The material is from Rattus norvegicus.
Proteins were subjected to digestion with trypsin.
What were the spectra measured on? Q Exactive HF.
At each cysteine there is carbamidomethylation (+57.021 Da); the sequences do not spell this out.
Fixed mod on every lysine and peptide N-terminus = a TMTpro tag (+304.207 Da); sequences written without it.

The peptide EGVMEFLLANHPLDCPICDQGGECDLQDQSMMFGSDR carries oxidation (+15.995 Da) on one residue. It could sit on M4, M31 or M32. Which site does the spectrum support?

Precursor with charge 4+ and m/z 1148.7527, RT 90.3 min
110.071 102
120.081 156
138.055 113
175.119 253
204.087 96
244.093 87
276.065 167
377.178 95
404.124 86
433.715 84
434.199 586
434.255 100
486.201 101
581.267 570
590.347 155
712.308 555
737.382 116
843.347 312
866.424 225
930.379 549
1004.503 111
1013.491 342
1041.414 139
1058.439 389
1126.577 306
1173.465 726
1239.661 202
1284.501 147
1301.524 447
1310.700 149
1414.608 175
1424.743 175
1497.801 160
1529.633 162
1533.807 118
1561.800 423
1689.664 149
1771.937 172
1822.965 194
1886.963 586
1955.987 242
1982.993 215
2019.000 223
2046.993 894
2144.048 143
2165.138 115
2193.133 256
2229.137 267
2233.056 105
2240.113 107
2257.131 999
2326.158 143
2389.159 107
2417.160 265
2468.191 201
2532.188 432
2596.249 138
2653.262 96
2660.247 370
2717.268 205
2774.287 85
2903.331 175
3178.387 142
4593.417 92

M4 is the modified position, so the peptide reads EGVM(+15.99)EFLLANHPLDCPICDQGGECDLQDQSMMFGSDR. For y10+ at 1173.465, b15+ at 2046.993 and b17+ at 2257.131, M4 gives a match and placement on M31 gives none. There is a fit between y10+ at 1173.465, b15+ at 2046.993 and b17+ at 2257.131 and M4, and none between y10+ at 1173.465, b15+ at 2046.993 and b17+ at 2257.131 and M32.

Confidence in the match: 99%
Assigned peaks:
- b17+, 2257.131
- b15+, 2046.993
- y10+, 1173.465
- y4+, 434.199
- b14+, 1886.963
- y5+, 581.267
- y6+, 712.308
- y8+, 930.379
- y11+, 1301.524
- b19+, 2532.188
- b11+, 1561.800
- y9+, 1058.439
- b20+, 2660.247
- b6+, 1013.491
- y7+, 843.347
- b7+, 1126.577
- a17+, 2229.137
- b18+, 2417.160
- b17-CH4SO+, 2193.133
- y1+, 175.119
- b5+, 866.424
- a15+, 2019.000
- b15-CH4SO+, 1982.993
- b21+, 2717.268
- b8+, 1239.661
- b19-CH4SO+, 2468.191
- b14-CH4SO+, 1822.965
- b10+, 1424.743
- y12+, 1414.608
- b23+, 2903.331
- b13+, 1771.937
- int(DC), 276.065
- y13+, 1529.633
- b11-CH4SO+, 1497.801
- F immonium, 120.081
- b3+, 590.347
- b9+, 1310.700
- y14+, 1689.664
- y11-NH3+, 1284.501
- b16+, 2144.048
- b25+, 3178.387
- y9-NH3+, 1041.414
- b20-CH4SO+, 2596.249
- a11+, 1533.807
- b4+, 737.382
- b17-NH3+, 2240.113
- a18+, 2389.159
- H immonium, 110.071
- int(PLDC), 486.201
- b1+, 434.255
- b21-CH4SO+, 2653.262
- y3+, 377.178
- int(DQ), 244.093
- int(CDQ), 404.124
- b22+, 2774.287